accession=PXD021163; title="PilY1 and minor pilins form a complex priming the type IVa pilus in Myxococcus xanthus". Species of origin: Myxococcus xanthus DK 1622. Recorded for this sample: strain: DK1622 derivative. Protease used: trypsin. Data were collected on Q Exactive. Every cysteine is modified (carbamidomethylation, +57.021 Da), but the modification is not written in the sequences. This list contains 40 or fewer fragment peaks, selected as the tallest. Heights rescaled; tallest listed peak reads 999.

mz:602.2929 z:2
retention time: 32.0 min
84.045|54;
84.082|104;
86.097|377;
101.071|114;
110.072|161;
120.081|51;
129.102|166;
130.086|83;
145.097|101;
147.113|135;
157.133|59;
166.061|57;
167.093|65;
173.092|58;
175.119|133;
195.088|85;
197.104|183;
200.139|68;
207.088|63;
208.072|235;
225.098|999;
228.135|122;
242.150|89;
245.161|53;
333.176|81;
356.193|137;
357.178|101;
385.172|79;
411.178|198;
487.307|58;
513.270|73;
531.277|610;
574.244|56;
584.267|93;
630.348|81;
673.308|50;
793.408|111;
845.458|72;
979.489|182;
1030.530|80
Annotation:
mz,ion
147.11,y_1
333.18,y_3
531.28,y_5
630.35,y_6
793.41,y_7
979.49,y_8
225.10,b_2
411.18,b_3
574.24,b_4
673.31,b_5
129.10,y_1-H2O
130.09,y_1-NH3
513.27,y_5-H2O
207.09,b_2-H2O
197.10,a_2
385.17,int PTGE
84.05,imm E-H2O
84.08,imm K-NH3
110.07,imm H
Suggested sequence: SHWYVPTGEK (0.99)
PTMs: none | Calculated monoisotopic mass: 1202.5720 Da | Precursor mass error: -0.6 ppm | Bonds covered: 6 of 9 | Protein: FIST domain protein (MXAN_0734, Q1DEC3) | Location: 201-210 | Taxon: Myxococcus xanthus | Neutral mass: 1202.571 Da | Residues whose order the peaks leave open: S1-H2, P6-T7, G8-E9